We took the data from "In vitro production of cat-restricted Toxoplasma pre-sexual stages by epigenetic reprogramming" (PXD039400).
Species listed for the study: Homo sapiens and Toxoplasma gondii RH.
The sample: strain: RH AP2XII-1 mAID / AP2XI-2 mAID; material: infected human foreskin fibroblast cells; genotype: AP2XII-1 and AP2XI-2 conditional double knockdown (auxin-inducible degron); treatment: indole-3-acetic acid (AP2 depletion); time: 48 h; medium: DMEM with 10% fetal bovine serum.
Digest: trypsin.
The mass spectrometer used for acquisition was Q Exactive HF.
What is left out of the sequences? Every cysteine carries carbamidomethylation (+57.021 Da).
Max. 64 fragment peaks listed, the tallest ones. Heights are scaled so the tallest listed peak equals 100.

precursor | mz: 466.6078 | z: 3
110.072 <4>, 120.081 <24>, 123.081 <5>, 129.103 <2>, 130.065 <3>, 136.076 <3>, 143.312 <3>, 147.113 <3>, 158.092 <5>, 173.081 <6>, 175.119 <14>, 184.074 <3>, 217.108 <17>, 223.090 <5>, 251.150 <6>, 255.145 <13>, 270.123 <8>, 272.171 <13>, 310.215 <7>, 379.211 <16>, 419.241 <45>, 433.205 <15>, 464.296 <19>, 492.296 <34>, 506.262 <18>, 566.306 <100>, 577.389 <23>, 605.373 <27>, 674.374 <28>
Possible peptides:
1) AGIHLLNLFFPR [0.99]
Modifications: none | Elemental formula: C68H104N18O14 | Calculated mass: 1396.7979 Da | Precursor mass error: +2.6 ppm | Explained intensity: 68% | Bonds covered: 7 of 11 | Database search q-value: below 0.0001 | Protein match: Tyrosine kinase-like (TKL) protein (BN1205_042170, V5AXL6) | Residues: 1346-1357 | Protein's organism: Toxoplasma gondii | Residues the ladder does not order: A1-H4, N7-L8
Fragment matches: 110.072 is immonium H, 120.081 is immonium F, 158.092 is y1-NH3, 175.119 is y1, 251.150 is internal IH, 255.145 is y2-NH3, 272.171 is y2, 379.211 is b4, 419.241 is y3, 464.296 is a5, 492.296 is b5, 566.306 is y4, 605.373 is b6